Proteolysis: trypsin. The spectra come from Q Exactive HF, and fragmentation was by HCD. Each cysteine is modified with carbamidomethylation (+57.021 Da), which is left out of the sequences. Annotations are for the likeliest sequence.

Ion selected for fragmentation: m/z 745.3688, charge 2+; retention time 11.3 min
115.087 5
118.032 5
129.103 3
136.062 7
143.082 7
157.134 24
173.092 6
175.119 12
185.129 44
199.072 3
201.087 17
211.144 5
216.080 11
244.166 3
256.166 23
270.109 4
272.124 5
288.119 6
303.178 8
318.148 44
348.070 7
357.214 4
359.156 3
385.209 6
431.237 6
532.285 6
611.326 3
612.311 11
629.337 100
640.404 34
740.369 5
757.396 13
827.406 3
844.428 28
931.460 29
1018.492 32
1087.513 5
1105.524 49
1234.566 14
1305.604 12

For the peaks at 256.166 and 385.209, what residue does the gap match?
The step is 129.043; glutamate (E) has residue mass 129.043 and matches it.

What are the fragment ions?
mz,ion
175.12,y1
303.18,y2
431.24,y3
532.29,y4
629.34,y5
757.40,y6
844.43,y7
931.46,y8
1018.49,y9
1105.52,y10
1234.57,y11
1305.60,y12
185.13,b2
256.17,b3
385.21,b4
611.33,y5-H2O
612.31,y5-NH3
740.37,y6-NH3
827.41,y7-NH3
1087.51,y10-H2O
157.13,a2
357.21,a4
115.09,internal AA-CO
143.08,internal AA
173.09,internal AE-CO
201.09,internal AE
270.11,internal AES-H2O
272.12,internal AAE
288.12,internal AES
359.16,internal AAES

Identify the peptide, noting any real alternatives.
LAAESSSSQPTQQR (confidence 0.99)

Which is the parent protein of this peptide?
Dystrobrevin alpha (Dtna, Q9D2N4), residues 441 to 454.

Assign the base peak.
The ion observed at m/z 629.337 is y5. It represents the last 5 residues (PTQQR), charge 1+.

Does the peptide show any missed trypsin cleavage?
None.

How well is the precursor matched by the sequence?
The error is +4.2 ppm relative to the theoretical m/z of 745.3657.